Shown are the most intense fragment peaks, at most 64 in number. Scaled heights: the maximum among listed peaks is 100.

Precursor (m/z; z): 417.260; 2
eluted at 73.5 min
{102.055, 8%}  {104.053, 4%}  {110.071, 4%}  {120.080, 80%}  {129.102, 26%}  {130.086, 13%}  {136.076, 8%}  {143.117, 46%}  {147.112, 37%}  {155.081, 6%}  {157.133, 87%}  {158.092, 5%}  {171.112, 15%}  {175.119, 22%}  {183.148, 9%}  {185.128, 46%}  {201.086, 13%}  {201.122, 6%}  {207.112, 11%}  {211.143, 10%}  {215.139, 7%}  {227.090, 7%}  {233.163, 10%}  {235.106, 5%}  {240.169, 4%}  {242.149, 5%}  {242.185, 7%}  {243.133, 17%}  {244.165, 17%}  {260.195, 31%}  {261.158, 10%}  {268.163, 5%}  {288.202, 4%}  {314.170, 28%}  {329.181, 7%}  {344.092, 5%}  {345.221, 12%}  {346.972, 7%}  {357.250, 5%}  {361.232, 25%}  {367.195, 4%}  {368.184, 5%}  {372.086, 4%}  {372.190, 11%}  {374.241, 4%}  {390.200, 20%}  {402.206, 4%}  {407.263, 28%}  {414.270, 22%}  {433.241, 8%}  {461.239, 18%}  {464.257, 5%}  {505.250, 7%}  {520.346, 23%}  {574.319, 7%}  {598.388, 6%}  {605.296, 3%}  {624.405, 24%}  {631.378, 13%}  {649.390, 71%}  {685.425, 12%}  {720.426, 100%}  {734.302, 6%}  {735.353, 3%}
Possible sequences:
  LAELFLK (prob. 99%)
PTMs: none
Monoisotopic mass: 832.5058 Da
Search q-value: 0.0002
Observed mass: 832.505 Da
Stretches of unproven order: none
Annotated peaks: imm E = 102.055, imm F = 120.080, y1-H2O = 129.102, y1-NH3 = 130.086, y1 = 147.112, a2 = 157.133, b2 = 185.128, int AE = 201.086, int EL-CO = 215.139, int LF-CO = 233.163, y2-H2O = 242.185, int EL = 243.133, y2 = 260.195, int LF = 261.158, b3 = 314.170, int ELF-H2O = 372.190, int LFL = 374.241, int ELF = 390.200, y3 = 407.263, int AELF = 461.239, y4 = 520.346, b5 = 574.319, y5-H2O = 631.378, y5 = 649.390, y6 = 720.426

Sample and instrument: Sample species: Marchantia polymorpha. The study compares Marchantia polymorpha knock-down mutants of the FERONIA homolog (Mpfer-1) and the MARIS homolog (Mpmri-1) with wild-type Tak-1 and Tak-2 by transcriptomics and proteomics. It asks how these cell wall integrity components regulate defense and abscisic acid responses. Peptides were produced with trypsin as the protease. The peptide ions were fragmented by HCD; the mass spectrometer was Q Exactive Plus.